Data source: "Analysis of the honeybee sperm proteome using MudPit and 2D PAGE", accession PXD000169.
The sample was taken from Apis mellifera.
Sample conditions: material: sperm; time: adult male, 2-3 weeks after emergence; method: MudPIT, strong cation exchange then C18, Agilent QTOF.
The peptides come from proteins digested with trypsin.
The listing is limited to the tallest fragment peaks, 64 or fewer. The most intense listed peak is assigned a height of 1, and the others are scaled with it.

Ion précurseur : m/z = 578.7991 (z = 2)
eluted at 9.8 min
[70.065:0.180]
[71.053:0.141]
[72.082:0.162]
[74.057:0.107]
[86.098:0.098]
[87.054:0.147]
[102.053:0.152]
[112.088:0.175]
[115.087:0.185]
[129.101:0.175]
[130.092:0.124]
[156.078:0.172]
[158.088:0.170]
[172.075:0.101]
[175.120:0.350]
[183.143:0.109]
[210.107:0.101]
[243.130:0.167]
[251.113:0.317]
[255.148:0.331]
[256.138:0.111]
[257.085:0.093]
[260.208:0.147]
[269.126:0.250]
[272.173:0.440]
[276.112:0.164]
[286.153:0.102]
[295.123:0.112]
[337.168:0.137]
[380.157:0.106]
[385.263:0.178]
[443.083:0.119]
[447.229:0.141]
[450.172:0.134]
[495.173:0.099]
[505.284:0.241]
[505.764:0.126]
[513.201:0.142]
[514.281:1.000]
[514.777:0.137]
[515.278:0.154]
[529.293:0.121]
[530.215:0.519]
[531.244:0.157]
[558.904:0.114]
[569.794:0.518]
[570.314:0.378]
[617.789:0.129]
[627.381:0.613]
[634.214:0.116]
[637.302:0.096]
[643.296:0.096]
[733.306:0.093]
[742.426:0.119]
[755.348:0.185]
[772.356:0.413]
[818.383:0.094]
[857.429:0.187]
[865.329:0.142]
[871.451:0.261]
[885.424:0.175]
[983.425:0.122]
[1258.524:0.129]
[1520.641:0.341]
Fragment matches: y1 (175.120), y2 (272.173), y3 (385.263), y4 (514.281), y5 (627.381), y6 (742.426), y7 (871.451), b2 (286.153), b4 (530.215), b5 (643.296), b6 (772.356), b7 (885.424), y1-NH3 (158.088), y2-NH3 (255.148), y8-H2O++ (505.284), y8-NH3++ (505.764), b2-NH3 (269.126), b4-NH3 (513.201), b6-NH3 (755.348), a1 (102.053), a7 (857.429), parent-H2O++ (569.794), internal IE (243.130), imm. P (70.065), imm. L/I (86.098), imm. R-NH3 (112.088), y4 13C (515.278)
Shortlist:
  EREDIELPR (confident)
Calculated monoisotopic mass: 1155.5884 Da; Precursor error: -4.1 ppm; Explained intensity: 58%; From protein: MICOS complex subunit MIC13 (100578476, A0A7M7GET0); Protein positions: 143-151; Protein's organism: Apis mellifera; Termini: one end was not made by the enzyme; Order not fixed by the main ion series: E1-R2